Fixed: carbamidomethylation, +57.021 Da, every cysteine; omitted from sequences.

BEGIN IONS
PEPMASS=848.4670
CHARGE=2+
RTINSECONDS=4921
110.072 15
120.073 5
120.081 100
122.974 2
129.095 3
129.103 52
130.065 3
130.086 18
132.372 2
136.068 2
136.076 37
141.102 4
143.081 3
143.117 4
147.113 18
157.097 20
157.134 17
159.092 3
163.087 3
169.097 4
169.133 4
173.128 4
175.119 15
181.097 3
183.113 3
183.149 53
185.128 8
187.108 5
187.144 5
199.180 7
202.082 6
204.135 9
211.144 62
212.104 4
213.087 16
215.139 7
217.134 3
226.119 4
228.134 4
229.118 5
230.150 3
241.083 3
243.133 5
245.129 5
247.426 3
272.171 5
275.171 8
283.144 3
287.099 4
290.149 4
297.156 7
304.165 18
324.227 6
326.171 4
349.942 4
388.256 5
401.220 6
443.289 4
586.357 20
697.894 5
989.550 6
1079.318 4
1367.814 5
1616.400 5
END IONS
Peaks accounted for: y1 (147.11) | y2 (204.14) | y3 (275.17) | y4 (388.26) | y6 (586.36) | b1 (157.10) | b2 (304.17) | b3 (401.22) | y1-NH3 (130.09) | y2-NH3 (187.11) | a1 (129.10) | int LA-CO (157.13) | int PL-CO (183.15) | int LA (185.13) | int TL-CO (187.14) | int PL (211.14) | int TL (215.14) | int FP-CO (217.13) | int FP (245.13) | int PLI (324.23) | Imm-H (110.07) | Imm-F (120.08)
Sequence: (+43.01)-LFPLIQAM(+15.99)HPTLAGK (confidence 90%)
Modified residues: carbamylation on the N-terminus and oxidation on M8
Calculated monoisotopic mass: 1694.9178 Da
Precursor error: +1.0 ppm
Intensity explained: 67%
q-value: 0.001
Observed mass: 1694.919 Da
Stretches of unproven order: L4-H9, P10-T11

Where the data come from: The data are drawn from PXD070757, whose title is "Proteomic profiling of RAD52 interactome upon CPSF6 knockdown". Taxonomy: Homo sapiens. Recorded for this sample: strain: HEK293T; material: cells; genotype: control shRNA; treatment: RAD52-FLAG bait; extract: anti-FLAG immunoprecipitation. The peptides result from digestion with trypsin. Instrument: Q Exactive, HCD.